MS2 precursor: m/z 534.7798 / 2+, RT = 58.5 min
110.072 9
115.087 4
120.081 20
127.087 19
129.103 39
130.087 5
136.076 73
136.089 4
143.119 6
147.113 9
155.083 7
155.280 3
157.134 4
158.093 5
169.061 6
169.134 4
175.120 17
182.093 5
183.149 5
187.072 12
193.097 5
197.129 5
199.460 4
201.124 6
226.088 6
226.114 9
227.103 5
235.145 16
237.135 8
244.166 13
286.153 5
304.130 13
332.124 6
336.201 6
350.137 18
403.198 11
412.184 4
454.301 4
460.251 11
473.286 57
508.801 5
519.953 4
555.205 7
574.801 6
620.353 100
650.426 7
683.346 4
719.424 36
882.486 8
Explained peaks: imm. F at 120.08; imm. Y at 136.08; y1-17 at 158.09; b2-18 at 169.06; y1 at 175.12; b2 at 187.07; y2-17 at 286.15; b3-18 at 332.12; b3 at 350.14; y4 at 473.29; y5 at 620.35; y6 at 719.42; y7 at 882.49
Leading candidate: EGYVFGLQR (very strong, 99%)
Modified residues: none
Explained intensity: 56%
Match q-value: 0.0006
Protein's organism: Pogona vitticeps
Precursor neutral mass: 1067.545 Da
Residues whose order the peaks leave open: E1-G2, G6-Q8

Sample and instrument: The study's record names Anolis carolinensis and Pogona vitticeps. Recorded for this sample: material: back skin. Enzyme used for proteolysis: trypsin. Mass spectrometer: Orbitrap Exploris 480. Fragmentation method: HCD.